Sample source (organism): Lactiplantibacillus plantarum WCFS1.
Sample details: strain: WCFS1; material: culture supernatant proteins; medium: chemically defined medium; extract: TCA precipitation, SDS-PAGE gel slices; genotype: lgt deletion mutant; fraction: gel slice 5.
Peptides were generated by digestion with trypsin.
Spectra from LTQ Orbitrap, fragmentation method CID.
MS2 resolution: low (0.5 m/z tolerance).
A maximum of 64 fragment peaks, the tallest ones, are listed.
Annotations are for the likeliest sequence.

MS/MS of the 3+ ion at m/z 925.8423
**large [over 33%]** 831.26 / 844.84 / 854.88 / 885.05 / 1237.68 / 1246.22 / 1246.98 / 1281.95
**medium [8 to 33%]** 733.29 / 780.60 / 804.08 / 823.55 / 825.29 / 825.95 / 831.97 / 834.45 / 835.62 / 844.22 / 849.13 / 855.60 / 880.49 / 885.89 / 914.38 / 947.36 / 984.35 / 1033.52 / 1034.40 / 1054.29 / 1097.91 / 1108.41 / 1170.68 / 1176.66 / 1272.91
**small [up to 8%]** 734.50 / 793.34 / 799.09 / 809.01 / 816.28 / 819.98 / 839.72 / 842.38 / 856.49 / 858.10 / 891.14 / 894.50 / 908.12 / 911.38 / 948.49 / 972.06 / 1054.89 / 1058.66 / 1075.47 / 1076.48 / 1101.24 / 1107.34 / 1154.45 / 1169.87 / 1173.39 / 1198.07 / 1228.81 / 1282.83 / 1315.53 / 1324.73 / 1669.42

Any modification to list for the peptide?
No modifications to list.

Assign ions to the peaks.
1246.22 = y24 2+, 831.26 = y24 3+, 1281.95 = y25 2+, 854.88 = y25 3+, 834.45 = y9, 835.62 = y9 isotope, 1097.91 = y21 2+, 984.35 = y19 2+, 733.29 = y8, 947.36 = y10, 1176.66 = y12, 1033.52 = y20 2+, 825.95 = y16-H2O 2+, 1075.47 = y11, 948.49 = y10 isotope, 1101.24 = b21 2+

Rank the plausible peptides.
NVAPSLKVNAIYNNTTQITGTATKGAK
Reliability: confident, 99%
Other possibilities: nothing close

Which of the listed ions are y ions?
y8, y9, y10, y11, y12, y19, y20, y21, y24 and y25.

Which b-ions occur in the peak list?
b21.